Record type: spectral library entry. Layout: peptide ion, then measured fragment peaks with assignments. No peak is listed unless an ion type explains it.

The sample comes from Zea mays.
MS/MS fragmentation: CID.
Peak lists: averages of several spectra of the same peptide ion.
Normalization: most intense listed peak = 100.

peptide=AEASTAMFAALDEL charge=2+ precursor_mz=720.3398
245.071(74) (internal DE),
358.153(53) (y(3)-18),
359.151(23) (b(4)),
442.182(18) (b(5)-18),
460.199(30) (b(5)),
471.233(22) (y(4)-18),
489.247(68) (y(4)),
503.238(21) (a(6)),
513.219(58) (b(6)-18),
531.242(48) (b(6)),
560.285(36) (y(5)),
613.302(18) (y(6)-18),
631.318(71) (y(6)),
644.267(40) (b(7)-18),
662.274(85) (b(7)),
778.384(66) (y(7)),
781.335(22) (a(8)),
791.331(29) (b(8)-18),
809.343(62) (b(8)),
862.360(32) (b(9)-18),
880.375(72) (b(9)),
909.427(36) (y(8)),
951.417(100) (b(10))
Conf.: confident

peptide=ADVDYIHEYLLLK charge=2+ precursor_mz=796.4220
373.272(15) (y(3)),
401.160(40) (b(4)),
486.361(10) (y(4)),
536.227(24) (a(5)),
564.221(47) (b(5)),
596.334(19) (y(9)^2),
649.312(12) (a(6)),
649.418(22) (y(5)),
653.848(32) (y(10)^2),
677.304(21) (b(6)),
703.380(45) (y(11)^2),
703.881(50) (y(11)^2 iso1),
760.897(16) (y(12)^2),
778.459(34) (y(6)),
787.406(15) (precursor-18^2),
814.364(24) (b(7)),
915.518(100) (y(7)),
943.404(29) (b(8)),
1028.599(36) (y(8)),
1106.463(24) (b(9)),
1191.664(9) (y(9)),
1219.552(24) (b(10)),
1306.687(12) (y(10)),
1332.632(16) (b(11)),
1333.631(17) (b(11) iso1)
Conf.: confident

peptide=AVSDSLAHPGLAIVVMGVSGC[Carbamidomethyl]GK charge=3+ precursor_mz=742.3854
421.177(13) (y(4)),
443.263(5) (internal IVVM),
497.237(13) (y(10)^2),
508.211(28) (y(5)),
560.290(15) (b(12)^2),
607.273(9) (y(6)),
616.828(26) (b(13)^2),
617.323(19) (b(13)^2 iso1),
657.348(6) (b(14)-18^2),
664.298(100) (y(7)),
666.359(27) (b(14)^2),
666.860(42) (b(14)^2 iso1),
715.891(12) (b(15)^2),
716.391(20) (b(15)^2 iso1),
763.371(4) (b(8)-18),
795.336(61) (y(8)),
809.932(9) (b(17)^2),
883.476(8) (y(18)^2),
894.402(40) (y(9)),
926.989(10) (y(19)^2),
993.470(17) (y(10)),
1019.510(4) (y(21)-17^2),
1028.006(41) (y(21)^2),
1106.558(13) (y(11)),
1119.574(20) (b(12)),
1232.657(17) (b(13)),
1233.645(8) (b(13) iso1),
1234.669(6) (b(13) iso2),
1331.709(5) (b(14)),
1332.725(6) (b(14) iso1)
Conf.: confident

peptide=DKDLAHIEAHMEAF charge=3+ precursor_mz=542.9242
237.120(12) (y(2)),
261.085(7) (internal ME),
340.665(10) (b(6)^2),
359.148(10) (b(3)),
504.571(6) (y(13)^3),
536.905(15) (precursor-18^3),
537.244(20) (precursor-17^3),
565.774(100) (b(10)^2),
631.294(34) (b(11)^2),
634.795(12) (y(11)^2),
680.328(45) (b(6)),
683.305(13) (y(12)-18^2),
692.310(51) (y(12)^2),
695.814(68) (b(12)^2),
705.295(10) (y(6)),
722.815(8) (b(13)-17^2),
731.332(42) (b(13)^2),
834.329(29) (y(7)),
922.452(9) (b(8)),
947.417(19) (y(8)),
965.498(6) (a(9)),
993.483(25) (b(9))
Conf.: confident